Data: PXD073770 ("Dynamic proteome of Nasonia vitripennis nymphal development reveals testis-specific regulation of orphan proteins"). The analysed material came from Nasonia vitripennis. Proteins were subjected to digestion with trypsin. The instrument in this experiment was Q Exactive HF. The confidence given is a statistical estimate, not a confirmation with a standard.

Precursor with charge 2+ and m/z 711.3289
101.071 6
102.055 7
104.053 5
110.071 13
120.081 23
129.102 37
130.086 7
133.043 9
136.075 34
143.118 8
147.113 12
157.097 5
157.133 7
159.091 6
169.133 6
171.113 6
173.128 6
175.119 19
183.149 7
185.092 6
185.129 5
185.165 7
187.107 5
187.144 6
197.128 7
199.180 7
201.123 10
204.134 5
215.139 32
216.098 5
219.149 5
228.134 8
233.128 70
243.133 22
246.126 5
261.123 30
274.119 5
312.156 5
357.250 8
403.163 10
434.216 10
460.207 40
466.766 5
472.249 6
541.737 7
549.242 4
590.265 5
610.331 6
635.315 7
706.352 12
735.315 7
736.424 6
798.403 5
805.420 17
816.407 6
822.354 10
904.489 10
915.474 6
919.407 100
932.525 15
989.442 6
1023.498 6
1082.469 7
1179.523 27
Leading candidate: LEPYPSWDMQR (secure, 99%)
PTMs: none
Formula: C64H92N16O19S
Calculated monoisotopic mass: 1420.6445 Da
Precursor error: -0.9 ppm
Intensity explained: 57%
Bonds covered: 7 of 10
Protein match: Bee-milk protein (100123792, A0A7M7GGZ9)
Residues: 98-108
Fragment ions: 101.071 = Imm-Q | 102.055 = Imm-E | 104.053 = Imm-M | 136.075 = Imm-Y | 157.097 = int(PS-CO) | 159.091 = Imm-W | 175.119 = y1 | 185.092 = int(PS) | 215.139 = a2 | 233.128 = int(PY-CO) | 243.133 = b2 | 261.123 = int(PY) | 274.119 = int(SW) | 403.163 = y6-NH3²⁺ | 434.216 = y3 | 460.207 = y7²⁺ | 541.737 = y8²⁺ | 549.242 = y4 | 590.265 = y9²⁺ | 822.354 = y6 | 919.407 = y7 | 1082.469 = y8 | 1179.523 = y9
Another precursor seems to contribute: LEC(cam)LVVAYPEAR, charge 2, m/z 710.37; its peaks: 472.249 = y4 | 635.315 = y5 | 706.352 = y6 | 805.420 = y7 | 904.489 = y8